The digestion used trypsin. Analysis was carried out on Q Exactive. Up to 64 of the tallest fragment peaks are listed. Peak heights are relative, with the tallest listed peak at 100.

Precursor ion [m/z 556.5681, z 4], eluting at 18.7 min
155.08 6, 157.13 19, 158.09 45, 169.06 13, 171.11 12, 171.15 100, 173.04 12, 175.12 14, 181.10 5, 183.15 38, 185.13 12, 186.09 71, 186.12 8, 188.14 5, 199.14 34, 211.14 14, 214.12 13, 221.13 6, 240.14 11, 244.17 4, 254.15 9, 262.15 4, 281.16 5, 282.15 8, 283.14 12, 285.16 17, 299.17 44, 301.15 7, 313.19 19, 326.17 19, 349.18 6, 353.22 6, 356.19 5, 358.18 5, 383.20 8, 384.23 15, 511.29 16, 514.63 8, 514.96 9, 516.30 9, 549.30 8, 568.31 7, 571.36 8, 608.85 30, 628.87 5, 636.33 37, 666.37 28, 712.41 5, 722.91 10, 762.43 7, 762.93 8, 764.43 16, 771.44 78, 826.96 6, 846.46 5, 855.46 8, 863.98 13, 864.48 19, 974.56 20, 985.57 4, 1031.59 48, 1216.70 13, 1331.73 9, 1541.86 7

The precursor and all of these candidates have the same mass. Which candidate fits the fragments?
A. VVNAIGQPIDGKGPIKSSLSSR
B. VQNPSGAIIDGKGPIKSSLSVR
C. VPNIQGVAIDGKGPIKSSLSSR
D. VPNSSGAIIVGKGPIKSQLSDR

Option A.

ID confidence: very high
Assignments: 155.08 is internal GP | 157.13 is internal AI-CO | 158.09 is y(1)-NH3 | 171.11 is internal IG | 171.15 is a(2) | 175.12 is y(1) | 183.15 is internal PI-CO | 185.13 is internal AI | 186.09 is internal NA | 186.12 is internal GK | 199.14 is b(2) | 211.14 is internal PI | 214.12 is internal VN | 262.15 is y(2) | 283.14 is internal GQP | 285.16 is internal VNA | 299.17 is internal NAI | 301.15 is internal DGK | 313.19 is b(3) | 326.17 is internal PID | 349.18 is y(3) | 356.19 is internal NAIG | 384.23 is b(4) | 511.29 is internal PIDGK | 514.63 is y(15)+++ | 514.96 is y(15)+++ iso1 | 516.30 is y(10)++ | 549.30 is y(5) | 568.31 is internal PIDGKG | 608.85 is y(12)++ | 636.33 is y(6) | 666.37 is y(13)++ | 722.91 is y(14)++ | 762.93 is y(15)-NH3++ | 764.43 is y(7) | 771.44 is y(15)++ | 826.96 is y(16)-NH3++ | 855.46 is y(17)-NH3++ | 863.98 is y(17)++ | 864.48 is y(17)++ iso1 | 974.56 is y(9) | 1031.59 is y(10) | 1216.70 is y(12) | 1331.73 is y(13) | 1541.86 is y(15)